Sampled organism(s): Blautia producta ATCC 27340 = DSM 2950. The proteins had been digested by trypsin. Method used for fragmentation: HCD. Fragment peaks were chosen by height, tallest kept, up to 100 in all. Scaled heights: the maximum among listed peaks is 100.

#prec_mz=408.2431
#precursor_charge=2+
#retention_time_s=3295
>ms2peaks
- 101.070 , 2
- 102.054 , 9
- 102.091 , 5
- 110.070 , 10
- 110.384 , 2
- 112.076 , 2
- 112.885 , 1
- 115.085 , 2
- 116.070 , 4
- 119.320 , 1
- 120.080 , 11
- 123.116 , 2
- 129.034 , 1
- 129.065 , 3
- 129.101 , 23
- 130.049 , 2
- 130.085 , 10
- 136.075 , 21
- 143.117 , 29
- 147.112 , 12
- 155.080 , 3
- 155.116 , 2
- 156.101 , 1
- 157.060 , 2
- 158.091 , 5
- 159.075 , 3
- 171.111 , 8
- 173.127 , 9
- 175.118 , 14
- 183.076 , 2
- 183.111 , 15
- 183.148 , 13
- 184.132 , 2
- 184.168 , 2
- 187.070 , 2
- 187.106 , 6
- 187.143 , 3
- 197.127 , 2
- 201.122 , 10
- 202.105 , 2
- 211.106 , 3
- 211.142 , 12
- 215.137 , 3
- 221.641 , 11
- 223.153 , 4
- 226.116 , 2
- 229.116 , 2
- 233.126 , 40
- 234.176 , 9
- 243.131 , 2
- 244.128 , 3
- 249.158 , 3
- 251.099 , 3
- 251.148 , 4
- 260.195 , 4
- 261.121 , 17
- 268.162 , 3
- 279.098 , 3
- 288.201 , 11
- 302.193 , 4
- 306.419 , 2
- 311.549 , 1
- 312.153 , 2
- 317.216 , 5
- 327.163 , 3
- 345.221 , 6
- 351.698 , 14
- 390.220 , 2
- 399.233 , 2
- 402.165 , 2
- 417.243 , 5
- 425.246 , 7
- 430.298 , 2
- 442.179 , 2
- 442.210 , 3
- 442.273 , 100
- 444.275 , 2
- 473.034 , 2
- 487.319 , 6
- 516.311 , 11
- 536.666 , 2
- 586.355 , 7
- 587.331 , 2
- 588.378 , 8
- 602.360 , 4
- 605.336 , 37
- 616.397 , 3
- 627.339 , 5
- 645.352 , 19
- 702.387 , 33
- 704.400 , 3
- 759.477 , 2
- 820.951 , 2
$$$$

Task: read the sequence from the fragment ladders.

Precursor: m/z 408.2431; charge: 2+; neutral mass: 814.472 Da.

y ladder, starting at 19.018 for water plus a proton, read from the C-terminus:
y1 175.118: +156.100 = R
y2 288.201: +113.083 = L/I
y3 345.221: +57.020 = G
y4 442.273: +97.052 = P
y5 605.336: +163.063 = Y
y6 702.387: +97.051 = P
The gap from the last y ion to the whole peptide (MH+) is 113.09, which corresponds to L/I

The peptide comes out as LPYPGLR, calculated mass 814.470 Da. The steps do not tell L from I, so the letters chosen there are not shown by the ladders.

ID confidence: confident
Peaks accounted for: 136.075 -> immonium Y, 143.117 -> internal GL-CO, 155.080 -> internal PG, 158.091 -> y1-NH3, 171.111 -> internal GL, 175.118 -> y1, 183.148 -> a2, 211.142 -> b2, 221.641 -> y4²⁺, 233.126 -> internal PY-CO, 261.121 -> internal PY, 268.162 -> internal PGL, 288.201 -> y2, 345.221 -> y3, 351.698 -> y6²⁺, 399.233 -> precursor-H2O²⁺, 425.246 -> y4-NH3, 442.273 -> y4, 605.336 -> y5, 702.387 -> y6